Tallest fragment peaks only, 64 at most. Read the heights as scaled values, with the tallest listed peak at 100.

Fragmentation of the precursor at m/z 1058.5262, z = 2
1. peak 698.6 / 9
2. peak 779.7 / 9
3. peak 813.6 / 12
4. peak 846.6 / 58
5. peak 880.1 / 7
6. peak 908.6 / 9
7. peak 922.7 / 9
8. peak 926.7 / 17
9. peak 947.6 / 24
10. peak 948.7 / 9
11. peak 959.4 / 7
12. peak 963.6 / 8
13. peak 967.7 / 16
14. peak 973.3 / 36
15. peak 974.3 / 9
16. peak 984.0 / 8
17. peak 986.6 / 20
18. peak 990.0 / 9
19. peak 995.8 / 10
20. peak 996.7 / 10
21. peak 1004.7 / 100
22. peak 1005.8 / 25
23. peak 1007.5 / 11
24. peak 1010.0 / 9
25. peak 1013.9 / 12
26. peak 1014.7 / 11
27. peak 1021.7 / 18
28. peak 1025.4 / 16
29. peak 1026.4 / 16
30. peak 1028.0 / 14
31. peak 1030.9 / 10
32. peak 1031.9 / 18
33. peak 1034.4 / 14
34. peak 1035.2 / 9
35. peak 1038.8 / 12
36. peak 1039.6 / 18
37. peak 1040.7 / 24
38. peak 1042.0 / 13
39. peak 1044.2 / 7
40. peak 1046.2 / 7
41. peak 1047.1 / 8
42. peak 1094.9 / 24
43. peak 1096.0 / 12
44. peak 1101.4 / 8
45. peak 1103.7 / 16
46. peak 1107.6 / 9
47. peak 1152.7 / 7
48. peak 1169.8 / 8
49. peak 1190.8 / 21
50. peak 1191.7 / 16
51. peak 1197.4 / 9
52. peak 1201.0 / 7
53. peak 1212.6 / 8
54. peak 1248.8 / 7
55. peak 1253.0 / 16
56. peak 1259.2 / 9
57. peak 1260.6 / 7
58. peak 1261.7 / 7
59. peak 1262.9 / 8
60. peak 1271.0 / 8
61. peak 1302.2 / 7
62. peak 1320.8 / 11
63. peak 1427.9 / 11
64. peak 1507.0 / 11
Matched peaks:
* 1004.7 = y11
* 846.6 = y9
* 1005.8 = y11 isotope
* 947.6 = y10
* 1190.8 = y13
* 986.6 = y11-H2O
* 926.7 = b9
* 1103.7 = y12
* 1191.7 = y13 isotope
* 995.8 = b10-H2O
* 948.7 = y10 isotope
* 908.6 = b9-H2O
* 698.6 = a7
* 1169.8 = b12
Suggested sequence: IDAVVIDEASVGTPENSGSGAK
How sure: 90%
Elemental formula: C88H146N24O36 | Mass error: +2.2 ppm | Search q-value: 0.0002 | Neutral mass: 2115.038 Da | Residues whose order the peaks leave open: I1-A9, P14-K22

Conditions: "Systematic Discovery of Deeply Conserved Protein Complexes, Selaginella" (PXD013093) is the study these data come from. The sample was taken from Selaginella moellendorffii. Sample details: run type: fraction series; material: green tissue; extract: native protein extract, size exclusion chromatography; fraction: SEC fraction 05. The protein sample was treated with trypsin for digestion. The mass spectrometer was Orbitrap Fusion Lumos. Fragment tolerance: 0.5 m/z.